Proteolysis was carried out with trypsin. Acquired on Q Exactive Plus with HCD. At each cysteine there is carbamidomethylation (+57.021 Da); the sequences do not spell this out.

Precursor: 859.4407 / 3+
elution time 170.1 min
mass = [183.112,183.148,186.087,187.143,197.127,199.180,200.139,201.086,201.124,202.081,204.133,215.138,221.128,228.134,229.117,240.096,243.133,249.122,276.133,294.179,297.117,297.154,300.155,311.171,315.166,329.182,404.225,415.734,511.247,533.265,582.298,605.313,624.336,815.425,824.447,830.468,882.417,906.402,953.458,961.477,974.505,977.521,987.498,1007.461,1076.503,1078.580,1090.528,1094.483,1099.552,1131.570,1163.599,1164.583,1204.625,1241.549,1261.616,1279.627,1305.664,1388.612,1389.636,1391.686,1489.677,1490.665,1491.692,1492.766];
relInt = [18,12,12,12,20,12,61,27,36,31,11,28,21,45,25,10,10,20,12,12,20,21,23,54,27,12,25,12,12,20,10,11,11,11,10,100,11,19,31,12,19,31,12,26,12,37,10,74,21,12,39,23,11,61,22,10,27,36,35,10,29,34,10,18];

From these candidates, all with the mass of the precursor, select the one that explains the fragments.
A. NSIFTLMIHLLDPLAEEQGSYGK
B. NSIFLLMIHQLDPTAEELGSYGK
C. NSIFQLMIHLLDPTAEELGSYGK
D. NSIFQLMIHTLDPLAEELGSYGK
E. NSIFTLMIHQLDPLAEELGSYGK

Option: D; peptide: NSIFQLMIHTLDPLAEELGSYGK. Matching b and y ions: 5 for A, 8 for B, 10 for C, 13 for D and 11 for E.

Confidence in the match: almost certain, 99%
Ions assigned:
1163.599: y11
953.458: y9
202.081: b2
315.166: b3
1261.616: y12-NH3
297.154: b3-H2O
1492.766: y14
1131.570: y20 2+
511.247: y5
624.336: y6
882.417: y8
815.425: y15 2+
204.133: y2
1391.686: y13
582.298: y11 2+